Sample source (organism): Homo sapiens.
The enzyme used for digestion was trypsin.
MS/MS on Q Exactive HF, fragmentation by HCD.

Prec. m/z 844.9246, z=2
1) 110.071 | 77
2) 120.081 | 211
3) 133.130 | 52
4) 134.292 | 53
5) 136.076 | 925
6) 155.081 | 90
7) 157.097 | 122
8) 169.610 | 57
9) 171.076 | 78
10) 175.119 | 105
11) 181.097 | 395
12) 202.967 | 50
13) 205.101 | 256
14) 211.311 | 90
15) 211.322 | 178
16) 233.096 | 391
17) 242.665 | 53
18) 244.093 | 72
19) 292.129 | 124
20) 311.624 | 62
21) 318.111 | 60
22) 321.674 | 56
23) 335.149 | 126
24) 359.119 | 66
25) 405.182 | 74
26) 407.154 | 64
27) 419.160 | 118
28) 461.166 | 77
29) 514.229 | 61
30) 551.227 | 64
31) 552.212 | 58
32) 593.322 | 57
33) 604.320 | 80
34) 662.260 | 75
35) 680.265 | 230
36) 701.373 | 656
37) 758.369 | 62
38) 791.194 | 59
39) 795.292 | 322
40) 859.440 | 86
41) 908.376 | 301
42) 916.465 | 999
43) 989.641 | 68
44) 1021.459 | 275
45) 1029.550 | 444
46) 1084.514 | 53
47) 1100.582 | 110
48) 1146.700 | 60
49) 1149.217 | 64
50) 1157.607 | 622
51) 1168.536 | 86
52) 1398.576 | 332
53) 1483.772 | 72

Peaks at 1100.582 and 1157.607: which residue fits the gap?
Delta = 57.025; match: glycine (G) (residue mass 57.021).

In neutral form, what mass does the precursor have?
Neutral mass: 1687.835 Da; formula: (m/z − 1.00728) × 2.

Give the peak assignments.
916.465 → y9
701.373 → y6
1157.607 → y12
1029.550 → y10
233.096 → b2
205.101 → a2
120.081 → imm(F)
419.160 → b4
1100.582 → y11
175.119 → y1
859.440 → y8
604.320 → y5
514.229 → b5-H2O
318.111 → internal MEG

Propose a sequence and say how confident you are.
TMEGIGAIGGTPPAFNR
Reliability: 99%